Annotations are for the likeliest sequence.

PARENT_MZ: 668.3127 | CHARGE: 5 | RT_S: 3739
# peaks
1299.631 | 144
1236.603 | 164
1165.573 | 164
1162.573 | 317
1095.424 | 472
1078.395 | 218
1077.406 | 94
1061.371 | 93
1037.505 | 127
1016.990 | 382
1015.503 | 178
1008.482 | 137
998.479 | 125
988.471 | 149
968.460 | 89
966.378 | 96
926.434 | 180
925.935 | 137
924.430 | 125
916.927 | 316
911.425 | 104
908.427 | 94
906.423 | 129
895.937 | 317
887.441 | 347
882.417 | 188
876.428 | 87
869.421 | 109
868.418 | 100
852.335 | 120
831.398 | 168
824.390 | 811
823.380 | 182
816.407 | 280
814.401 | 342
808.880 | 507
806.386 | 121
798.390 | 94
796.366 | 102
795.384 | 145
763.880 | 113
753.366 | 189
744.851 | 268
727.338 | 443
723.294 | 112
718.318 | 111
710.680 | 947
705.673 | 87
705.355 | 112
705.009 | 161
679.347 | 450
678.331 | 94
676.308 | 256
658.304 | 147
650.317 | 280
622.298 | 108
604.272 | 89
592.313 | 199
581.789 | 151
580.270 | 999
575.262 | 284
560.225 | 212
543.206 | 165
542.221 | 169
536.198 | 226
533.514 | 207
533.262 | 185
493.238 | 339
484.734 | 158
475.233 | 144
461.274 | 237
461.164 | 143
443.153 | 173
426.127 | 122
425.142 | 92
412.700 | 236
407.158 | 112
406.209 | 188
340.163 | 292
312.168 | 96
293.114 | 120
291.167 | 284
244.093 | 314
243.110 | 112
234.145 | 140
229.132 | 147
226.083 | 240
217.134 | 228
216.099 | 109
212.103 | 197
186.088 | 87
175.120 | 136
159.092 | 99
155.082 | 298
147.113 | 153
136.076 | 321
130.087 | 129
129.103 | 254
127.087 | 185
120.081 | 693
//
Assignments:
ion	m/z
y1	147.113
y2	234.145
y3	291.167
y5	461.274
y6	592.313
y7	679.347
y8	816.407
y9	887.441
y10	1015.503
y11	1162.573
y11 2+	581.789
y12	1299.631
y12 2+	650.317
y14 2+	763.880
y15 2+	814.401
y16 2+	895.937
y18 2+	988.471
y19 2+	1016.990
y19 3+	678.331
y20 3+	710.680
b5	461.164
b6	560.225
b7	723.294
b8	852.335
b9	966.378
b10	1095.424
y1-H2O	129.103
y1-NH3	130.087
y8-H2O	798.390
y10-NH3	998.479
y19-NH3 2+	1008.482
b5-H2O	443.153
b6-H2O	542.221
b6-NH3	543.206
b10-H2O	1077.406
b10-NH3	1078.395
int. PG-CO	127.087
int. PG	155.082
int. GQ	186.088
int. PGG	212.103
int. TN	216.099
int. EN-H2O	226.083
int. GGQ	243.110
int. EN	244.093
int. YE	293.114
int. PGGQ	340.163
int. YEN	407.158
int. YENE	536.198
int. PGGQYT	604.272
immonium F	120.081
immonium Y	136.076
Candidates:
#1 SGNSDVYENEIPGGQYTNLHFQAHSMGLGSK: firm, 99%
Formula: C143H213N41O50S | Calculated mass: 3336.5106 Da | Precursor error: +5.0 ppm | Matched intensity: 54% | Cleavages seen: 23 of 30 | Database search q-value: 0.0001 | Observed mass: 3336.527 Da

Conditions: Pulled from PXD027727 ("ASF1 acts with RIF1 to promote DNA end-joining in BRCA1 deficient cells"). The specimen is from Homo sapiens. Experimental condition: strain: HEK293T; material: cells; genotype: SFB tag knock-in at endogenous RIF1 N-terminus; treatment: bait: SFB-RIF1; extract: soluble fraction, tandem affinity purification. Peptides were generated by digestion with trypsin. The fragmentation method was HCD, and the measurements were made on Q Exactive HF.